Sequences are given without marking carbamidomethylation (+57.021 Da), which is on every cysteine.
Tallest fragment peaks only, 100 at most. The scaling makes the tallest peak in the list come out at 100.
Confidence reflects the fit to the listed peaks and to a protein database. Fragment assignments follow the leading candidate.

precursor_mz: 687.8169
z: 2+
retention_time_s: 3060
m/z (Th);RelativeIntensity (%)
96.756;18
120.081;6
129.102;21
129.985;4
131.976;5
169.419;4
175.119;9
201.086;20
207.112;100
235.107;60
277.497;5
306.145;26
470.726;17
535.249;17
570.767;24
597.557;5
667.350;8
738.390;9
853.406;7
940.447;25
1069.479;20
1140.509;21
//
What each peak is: 175.12 is y1, 667.35 is y5, 738.39 is y6, 853.41 is y7, 940.45 is y8, 470.73 is y8^2, 1069.48 is y9, 535.25 is y9^2, 570.77 is y10^2, 235.11 is b2, 306.15 is b3, 207.11 is a2, 201.09 is internal AE, 120.08 is immonium F
Top candidate: SFAESDASNKYR
Confidence: very high, 99%
Modifications: none
Formula: C58H87N17O22
Monoisotopic mass: 1373.6212 Da
Explained intensity: 81%
Bond coverage: 7 of 11
From protein: Pinin (TRIADDRAFT_59793, B3S6G1)
Location: 51-62
Measured neutral mass: 1373.619 Da

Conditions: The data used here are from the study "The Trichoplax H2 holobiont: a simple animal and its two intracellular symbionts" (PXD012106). This one is from Trichoplax sp. H2. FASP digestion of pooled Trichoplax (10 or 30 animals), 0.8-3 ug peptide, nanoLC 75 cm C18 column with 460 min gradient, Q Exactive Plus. Recorded for this sample: material: whole animals. Protease: trypsin. Fragmentation = HCD.